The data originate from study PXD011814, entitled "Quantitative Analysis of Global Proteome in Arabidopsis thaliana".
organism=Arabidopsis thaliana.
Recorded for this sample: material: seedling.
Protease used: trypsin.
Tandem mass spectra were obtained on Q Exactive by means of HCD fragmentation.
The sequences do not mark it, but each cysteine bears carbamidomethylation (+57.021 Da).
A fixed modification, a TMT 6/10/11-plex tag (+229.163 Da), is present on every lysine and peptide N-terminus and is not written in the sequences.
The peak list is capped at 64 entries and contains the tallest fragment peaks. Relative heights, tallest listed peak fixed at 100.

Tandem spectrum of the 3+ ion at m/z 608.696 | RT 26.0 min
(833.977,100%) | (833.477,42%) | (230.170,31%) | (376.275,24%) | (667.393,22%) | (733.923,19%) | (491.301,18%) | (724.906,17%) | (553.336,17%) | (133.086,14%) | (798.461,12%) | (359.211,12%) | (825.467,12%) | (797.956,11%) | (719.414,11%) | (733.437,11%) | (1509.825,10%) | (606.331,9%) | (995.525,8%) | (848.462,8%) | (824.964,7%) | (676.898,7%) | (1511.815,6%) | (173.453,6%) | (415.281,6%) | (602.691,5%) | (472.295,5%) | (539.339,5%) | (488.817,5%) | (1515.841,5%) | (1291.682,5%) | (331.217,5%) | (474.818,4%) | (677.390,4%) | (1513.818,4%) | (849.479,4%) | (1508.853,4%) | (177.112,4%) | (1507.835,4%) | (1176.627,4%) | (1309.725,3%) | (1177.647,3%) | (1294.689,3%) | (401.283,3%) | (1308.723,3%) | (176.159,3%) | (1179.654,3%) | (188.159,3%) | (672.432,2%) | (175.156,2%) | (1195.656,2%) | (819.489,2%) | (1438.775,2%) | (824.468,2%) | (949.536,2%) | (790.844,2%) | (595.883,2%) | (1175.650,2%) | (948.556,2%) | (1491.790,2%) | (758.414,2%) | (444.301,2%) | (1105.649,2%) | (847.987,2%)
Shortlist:
  EIKFELDDK: very high, 99%
Theoretical neutral mass: 1823.0649 Da; Matched intensity: 40%; Precursor neutral mass: 1823.066 Da; Order not shown by the fragments: none
Identified fragments: 230.170 is whole tag; 331.217 is a1; 359.211 is b1; 376.275 is y1; 415.281 is b3 2+; 444.301 is a2; 472.295 is b2; 488.817 is b4 2+; 491.301 is y2; 553.336 is b5 2+; 602.691 is p-H2O 3+; 606.331 is y3; 667.393 is b7 2+; 676.898 is y7 2+; 719.414 is y4; 724.906 is b8 2+; 733.437 is y8 2+; 848.462 is y5; 995.525 is y6